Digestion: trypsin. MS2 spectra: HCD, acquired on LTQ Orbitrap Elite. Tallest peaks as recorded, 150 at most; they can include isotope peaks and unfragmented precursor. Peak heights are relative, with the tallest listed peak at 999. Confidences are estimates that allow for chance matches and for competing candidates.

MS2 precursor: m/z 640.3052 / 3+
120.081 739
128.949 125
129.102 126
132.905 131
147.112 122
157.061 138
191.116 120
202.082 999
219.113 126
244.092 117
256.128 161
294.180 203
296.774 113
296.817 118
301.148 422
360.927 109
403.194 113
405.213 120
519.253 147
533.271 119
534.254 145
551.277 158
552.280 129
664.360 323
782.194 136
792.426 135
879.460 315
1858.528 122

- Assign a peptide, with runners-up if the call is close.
  SNVFAMFDQSQIQEFK - 99%

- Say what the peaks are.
  y1	147.112
y2	294.180
y4	551.277
y5	664.360
y6	792.426
y7	879.460
b2	202.082
b3	301.148
b5	519.253
y1-H2O	129.102
y3-H2O	405.213
y4-H2O	533.271
y4-NH3	534.254
internal-FA-CO	191.116
internal-FA	219.113
internal-DQ	244.092
Imm-F	120.081

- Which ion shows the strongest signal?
  The peak at m/z 202.082 belongs to b2, i.e. the first 2 residues (SN), charge 1+.

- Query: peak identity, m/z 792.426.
  m/z 792.426, ion y6, the last 6 residues (QIQEFK), charge 1+.

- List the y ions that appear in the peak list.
  y1, y2, y4, y5, y6 and y7.

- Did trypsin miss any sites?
  No site was missed.